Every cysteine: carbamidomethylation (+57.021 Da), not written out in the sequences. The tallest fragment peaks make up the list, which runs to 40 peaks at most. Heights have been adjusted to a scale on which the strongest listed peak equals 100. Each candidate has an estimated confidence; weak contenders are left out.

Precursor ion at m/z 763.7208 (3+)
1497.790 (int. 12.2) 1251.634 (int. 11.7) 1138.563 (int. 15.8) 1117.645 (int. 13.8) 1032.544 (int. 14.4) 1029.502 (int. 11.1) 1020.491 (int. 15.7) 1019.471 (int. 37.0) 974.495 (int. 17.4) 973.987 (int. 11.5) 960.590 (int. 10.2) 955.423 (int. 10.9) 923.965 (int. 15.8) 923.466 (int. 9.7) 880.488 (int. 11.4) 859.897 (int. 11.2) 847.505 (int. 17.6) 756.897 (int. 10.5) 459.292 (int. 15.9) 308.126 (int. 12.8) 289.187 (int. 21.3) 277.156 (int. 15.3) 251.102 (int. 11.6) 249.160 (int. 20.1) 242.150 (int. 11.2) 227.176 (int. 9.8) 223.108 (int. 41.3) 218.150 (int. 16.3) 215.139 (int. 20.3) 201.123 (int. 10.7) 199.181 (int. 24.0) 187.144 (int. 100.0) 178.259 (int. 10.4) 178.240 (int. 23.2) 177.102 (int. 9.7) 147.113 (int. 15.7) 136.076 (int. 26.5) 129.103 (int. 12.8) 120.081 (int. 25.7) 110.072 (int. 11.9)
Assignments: 147.113 y1 +K | 218.150 y2 +A | 289.187 y3 +A | 459.292 y5 +GI | 847.505 y8 +FLQ | 960.590 y9 +L | 756.897 y14++ | 923.466 y17++ +GFE | 973.987 y18++ +T | 215.139 b2 +TL | 129.103 y1-H2O | 201.123 y2-NH3 | 1029.502 y19-NH3++ | 187.144 a2 | 242.150 internal LQ | 110.072 imm. H | 120.081 imm. F | 923.965 y17++ iso1 | 974.495 y18++ iso1
Candidate sequences:
* TLQTGFENADDHLFLQGIAAK 99%
Modifications: none
Chemical formula: C102H157N27O33
Precursor mass error: -1.4 ppm
Intensity explained: 50%
Bonds covered: 10 of 20
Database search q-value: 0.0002
Measured neutral mass: 2288.141 Da
Termini: one end was not made by the enzyme

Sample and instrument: Sample source (organism): Moorella thermoacetica ATCC 39073. Recorded for this sample: strain: ATCC 39073. Digestion was done with trypsin. Fragmentation by HCD; spectra measured on Orbitrap Fusion Lumos.